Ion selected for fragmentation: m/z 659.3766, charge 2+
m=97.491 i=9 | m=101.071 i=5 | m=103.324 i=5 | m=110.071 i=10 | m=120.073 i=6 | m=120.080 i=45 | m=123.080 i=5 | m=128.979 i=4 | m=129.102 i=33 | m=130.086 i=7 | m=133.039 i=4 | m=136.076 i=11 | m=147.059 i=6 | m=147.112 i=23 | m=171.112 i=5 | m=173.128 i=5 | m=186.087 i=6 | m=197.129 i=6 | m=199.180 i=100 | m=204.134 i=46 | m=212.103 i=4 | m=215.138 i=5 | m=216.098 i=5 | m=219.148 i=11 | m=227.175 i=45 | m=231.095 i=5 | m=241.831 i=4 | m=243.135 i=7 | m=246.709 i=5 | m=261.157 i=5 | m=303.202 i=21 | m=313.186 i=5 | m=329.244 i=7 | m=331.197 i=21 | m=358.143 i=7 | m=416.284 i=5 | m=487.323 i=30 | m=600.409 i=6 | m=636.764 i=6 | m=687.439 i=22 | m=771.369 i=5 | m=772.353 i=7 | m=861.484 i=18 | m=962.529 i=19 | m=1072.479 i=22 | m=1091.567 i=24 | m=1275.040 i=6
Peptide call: LLETC[+71.0371]SIALVGK
Match confidence: probable, 90%
Mods: propionamide on C5
Formula: C58H104N14O18S
Monoisotopic mass: 1316.7374 Da
Precursor error: +1.0 ppm
Cleavages seen: 10 of 11
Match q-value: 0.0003
Neutral mass: 1316.739 Da
Peak annotations: 199.180 is a2; 204.134 is y2; 227.175 is b2; 129.102 is y1-H2O; 487.323 is y5; 1091.567 is y10; 147.112 is y1; 687.439 is y7; 303.202 is y3; 962.529 is y9; 861.484 is y8; 130.086 is y1-NH3; 243.135 is int(LE); 600.409 is y6; 416.284 is y4; 231.095 is int(ET); 215.138 is int(LE-CO)

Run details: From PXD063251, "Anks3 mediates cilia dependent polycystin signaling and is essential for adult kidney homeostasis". Derived from Mus musculus. Conditions of this sample: strain: Pkd1 flox/flox; Pax8rtTA; TetOCre; material: primary kidney cell culture; extract: anti-Anks3 immunoprecipitate, 75 kDa gel band. Peptides were generated by digestion with trypsin. Acquisition instrument: Q Exactive Plus.